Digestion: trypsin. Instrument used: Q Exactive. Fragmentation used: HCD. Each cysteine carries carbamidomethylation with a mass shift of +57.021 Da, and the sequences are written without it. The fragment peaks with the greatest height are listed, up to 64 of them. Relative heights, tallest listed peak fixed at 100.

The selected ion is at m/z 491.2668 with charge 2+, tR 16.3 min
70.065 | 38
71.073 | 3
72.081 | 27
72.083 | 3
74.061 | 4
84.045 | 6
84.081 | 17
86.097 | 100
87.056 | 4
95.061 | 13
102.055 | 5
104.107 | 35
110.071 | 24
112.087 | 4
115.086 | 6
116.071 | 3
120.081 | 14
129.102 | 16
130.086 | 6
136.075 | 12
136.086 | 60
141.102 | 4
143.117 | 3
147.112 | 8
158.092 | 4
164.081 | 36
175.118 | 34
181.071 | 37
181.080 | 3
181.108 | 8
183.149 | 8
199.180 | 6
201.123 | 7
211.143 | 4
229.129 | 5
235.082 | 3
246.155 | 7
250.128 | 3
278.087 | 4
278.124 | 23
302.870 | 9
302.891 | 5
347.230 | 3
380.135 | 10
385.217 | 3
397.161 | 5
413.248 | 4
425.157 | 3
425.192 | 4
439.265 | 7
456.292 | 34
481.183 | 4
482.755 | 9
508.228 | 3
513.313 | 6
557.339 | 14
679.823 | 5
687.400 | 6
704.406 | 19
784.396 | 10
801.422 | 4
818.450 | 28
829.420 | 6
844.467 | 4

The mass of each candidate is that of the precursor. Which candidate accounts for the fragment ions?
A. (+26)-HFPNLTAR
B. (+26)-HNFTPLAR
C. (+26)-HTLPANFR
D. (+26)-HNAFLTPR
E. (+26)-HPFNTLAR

Result: B, (+26)-HNFTPLAR.

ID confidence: strong
Interpreted peaks:
- 70.065: imm(P)
- 74.061: imm(T)
- 86.097: imm(L/I)
- 87.056: imm(N)
- 110.071: imm(H)
- 112.087: imm(R-NH3)
- 120.081: imm(F)
- 136.086: a1
- 158.092: y1-NH3
- 164.081: b1
- 175.118: y1
- 183.149: int PL-CO
- 211.143: int PL
- 229.129: y2-NH3
- 246.155: y2
- 250.128: a2
- 278.124: b2
- 425.192: b3
- 439.265: y4-NH3
- 456.292: y4
- 482.755: precursor-NH3++
- 508.228: b4-H2O
- 557.339: y5
- 704.406: y6
- 801.422: y7-NH3
- 818.450: y7